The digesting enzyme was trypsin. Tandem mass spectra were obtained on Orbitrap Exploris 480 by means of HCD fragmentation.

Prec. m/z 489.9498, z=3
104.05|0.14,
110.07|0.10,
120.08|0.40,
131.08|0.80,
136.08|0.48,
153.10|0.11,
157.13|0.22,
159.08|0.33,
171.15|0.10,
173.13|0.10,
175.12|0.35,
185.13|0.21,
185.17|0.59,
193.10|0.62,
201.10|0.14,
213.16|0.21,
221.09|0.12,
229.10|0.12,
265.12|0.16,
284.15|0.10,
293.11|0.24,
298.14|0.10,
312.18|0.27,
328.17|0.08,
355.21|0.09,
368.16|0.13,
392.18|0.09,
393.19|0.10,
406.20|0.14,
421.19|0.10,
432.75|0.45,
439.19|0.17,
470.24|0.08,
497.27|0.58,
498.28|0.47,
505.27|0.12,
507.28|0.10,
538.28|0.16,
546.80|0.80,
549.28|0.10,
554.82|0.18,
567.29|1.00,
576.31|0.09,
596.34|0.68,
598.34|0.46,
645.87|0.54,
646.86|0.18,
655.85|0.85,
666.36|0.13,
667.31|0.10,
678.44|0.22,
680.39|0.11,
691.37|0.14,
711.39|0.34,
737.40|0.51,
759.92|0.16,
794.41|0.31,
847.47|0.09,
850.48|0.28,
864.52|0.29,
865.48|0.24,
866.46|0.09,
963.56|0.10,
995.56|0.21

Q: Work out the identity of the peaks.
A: 355.21 y3+ | 470.24 y4+ | 567.29 y5+ | 284.15 y5++ | 737.40 y7+ | 850.48 y8+ | 963.56 y9+ | 213.16 b2+ | 505.27 b4+ | 549.28 y5-H2O+ | 185.17 a2+ | 392.18 internal-VEY | 406.20 internal-EYL | 421.19 internal-PDAH | 110.07 imm H | 136.08 imm Y

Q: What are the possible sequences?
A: LVEYLLGLPDAHK, 99%

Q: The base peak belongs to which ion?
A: The ion y5+ accounts for m/z 567.29: the last 5 residues (PDAHK), charge 1+.

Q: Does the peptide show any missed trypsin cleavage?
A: The peptide contains none.